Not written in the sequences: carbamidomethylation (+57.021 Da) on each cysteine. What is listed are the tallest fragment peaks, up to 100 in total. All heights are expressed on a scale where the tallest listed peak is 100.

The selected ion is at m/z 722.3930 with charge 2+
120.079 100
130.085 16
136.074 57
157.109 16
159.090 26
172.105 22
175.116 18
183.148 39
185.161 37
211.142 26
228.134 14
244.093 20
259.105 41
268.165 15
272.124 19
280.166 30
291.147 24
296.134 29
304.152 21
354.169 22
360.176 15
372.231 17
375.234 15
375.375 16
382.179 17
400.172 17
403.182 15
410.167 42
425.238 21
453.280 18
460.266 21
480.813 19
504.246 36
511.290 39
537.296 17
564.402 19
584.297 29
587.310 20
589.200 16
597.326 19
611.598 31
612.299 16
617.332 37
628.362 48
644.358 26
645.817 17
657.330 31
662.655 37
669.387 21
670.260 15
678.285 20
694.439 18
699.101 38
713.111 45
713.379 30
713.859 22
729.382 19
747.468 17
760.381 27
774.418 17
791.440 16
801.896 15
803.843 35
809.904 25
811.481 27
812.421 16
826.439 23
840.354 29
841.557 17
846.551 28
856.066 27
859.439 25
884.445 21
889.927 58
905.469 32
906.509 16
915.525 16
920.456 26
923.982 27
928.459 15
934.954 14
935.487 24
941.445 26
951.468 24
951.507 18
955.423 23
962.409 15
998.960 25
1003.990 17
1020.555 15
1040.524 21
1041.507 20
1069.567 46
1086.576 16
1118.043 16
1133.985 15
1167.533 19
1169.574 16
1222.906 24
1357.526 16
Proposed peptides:
#1 PLFGNSLKPDSLR (40%)
Matched peaks: 120.079 [F immonium] | 175.116 [y1] | 183.148 [a2] | 211.142 [b2] | 375.234 [y3] | 587.310 [y5] | 617.332 [y11^2+] | 713.379 [parent-H2O^2+] | 729.382 [b7] | 811.481 [y7-NH3] | 915.525 [y8] | 1069.567 [b10] | 1086.576 [y10]

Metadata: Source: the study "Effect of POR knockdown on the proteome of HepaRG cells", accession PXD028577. The sample under study is from Homo sapiens. Sample details: strain: HepaRG; material: differentiated HepaRG cells; genotype: vector control. The protease used was trypsin. The peptides were measured on 6550 iFunnel Q-TOF LC/MS.